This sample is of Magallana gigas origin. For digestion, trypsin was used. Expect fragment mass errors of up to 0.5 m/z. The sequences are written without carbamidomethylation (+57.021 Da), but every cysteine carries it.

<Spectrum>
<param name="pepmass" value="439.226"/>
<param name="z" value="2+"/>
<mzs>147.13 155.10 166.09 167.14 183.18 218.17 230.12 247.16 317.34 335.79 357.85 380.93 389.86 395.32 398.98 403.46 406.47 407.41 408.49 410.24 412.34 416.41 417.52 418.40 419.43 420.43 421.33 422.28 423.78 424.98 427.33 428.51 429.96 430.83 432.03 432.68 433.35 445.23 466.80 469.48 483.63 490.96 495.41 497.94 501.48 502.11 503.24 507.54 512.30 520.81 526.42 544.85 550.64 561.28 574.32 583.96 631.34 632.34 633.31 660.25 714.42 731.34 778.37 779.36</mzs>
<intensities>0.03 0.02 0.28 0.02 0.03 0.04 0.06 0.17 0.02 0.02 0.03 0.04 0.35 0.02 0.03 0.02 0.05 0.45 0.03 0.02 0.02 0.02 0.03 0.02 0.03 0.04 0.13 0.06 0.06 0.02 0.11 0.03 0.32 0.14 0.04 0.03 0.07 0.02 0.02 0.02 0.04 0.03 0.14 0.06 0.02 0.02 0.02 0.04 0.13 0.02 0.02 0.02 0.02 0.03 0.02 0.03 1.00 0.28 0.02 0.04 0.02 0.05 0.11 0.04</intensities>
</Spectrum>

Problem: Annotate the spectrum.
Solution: 147.13 -> y1 +K, 218.17 -> y2 +A, 317.34 -> y3 +V, 574.32 -> y5 +EQ, 631.34 -> y6 +G, 778.37 -> y7 +M(ox), 389.86 -> y7 2+, 247.16 -> b2 +VM(ox), 561.28 -> b5 +GEQ, 660.25 -> b6 +V, 731.34 -> b7 +A, 429.96 -> prec-H2O 2+, 632.34 -> y6 isotope, 779.36 -> y7 isotope

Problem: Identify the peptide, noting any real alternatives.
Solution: {"VM(ox)GEQVAK": 0.99}

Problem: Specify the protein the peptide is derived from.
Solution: Uncharacterized protein (A0A8W8M1D6), residues 540 to 547 (shared; other genes: 4).

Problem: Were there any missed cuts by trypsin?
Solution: Missed cleavages: none.